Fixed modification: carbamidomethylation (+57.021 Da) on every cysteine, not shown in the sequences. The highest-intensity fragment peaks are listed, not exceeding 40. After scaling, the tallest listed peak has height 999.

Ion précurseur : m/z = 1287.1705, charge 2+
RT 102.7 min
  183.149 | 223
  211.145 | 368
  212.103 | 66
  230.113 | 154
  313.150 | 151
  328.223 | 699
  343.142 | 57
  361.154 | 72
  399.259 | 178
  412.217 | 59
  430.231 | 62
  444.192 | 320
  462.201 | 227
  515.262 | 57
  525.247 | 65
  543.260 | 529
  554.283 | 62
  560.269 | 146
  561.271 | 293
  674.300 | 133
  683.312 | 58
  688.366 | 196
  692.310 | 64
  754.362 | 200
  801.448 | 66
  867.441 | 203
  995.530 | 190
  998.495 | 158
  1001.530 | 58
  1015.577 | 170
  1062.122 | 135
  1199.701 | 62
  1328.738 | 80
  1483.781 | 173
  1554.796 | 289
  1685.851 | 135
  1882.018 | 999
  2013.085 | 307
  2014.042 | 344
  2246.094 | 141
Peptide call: MTQTVMPEDLVEALKPEYVAPLV (0.90)
Modified residues: none
Molecular formula: C116H189N25O36S2
Mass error: +3.7 ppm
Matched intensity: 64%
Cleavages seen: 9 of 22
Protein's organism: Homo sapiens
Precursor neutral mass: 2572.326 Da
Order taken from the database: M1-Q3, P7-V11, A13-L14, K15-V19, P21-V23
Fragment ions: int(PL-28) at 183.149; int(PL) at 211.145; int(TQ-18) at 212.103; int(TQ) at 230.113; y3 at 328.223; b3-18 at 343.142; b3 at 361.154; y4 at 399.259; int(TQTV) at 430.231; b4-18 at 444.192; b4 at 462.201; b5-18 at 543.260; int(PEDLV) at 554.283; int(PEYVA) at 560.269; b5 at 561.271; b6-18 at 674.300; b6 at 692.310; y9 at 1015.577; y11 at 1199.701; y12 at 1328.738; y17 at 1882.018; b20 at 2246.094

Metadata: Derived from Homo sapiens. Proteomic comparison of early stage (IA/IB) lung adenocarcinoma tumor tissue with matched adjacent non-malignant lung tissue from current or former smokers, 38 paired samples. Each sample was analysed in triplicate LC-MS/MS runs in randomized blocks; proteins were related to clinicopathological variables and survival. The sample: material: lung tissue; clinical group: lung adenocarcinoma tumor; method: nanoLC-MS/MS, Q Exactive Plus, data-dependent, label-free. The experiment used HCD for fragmentation.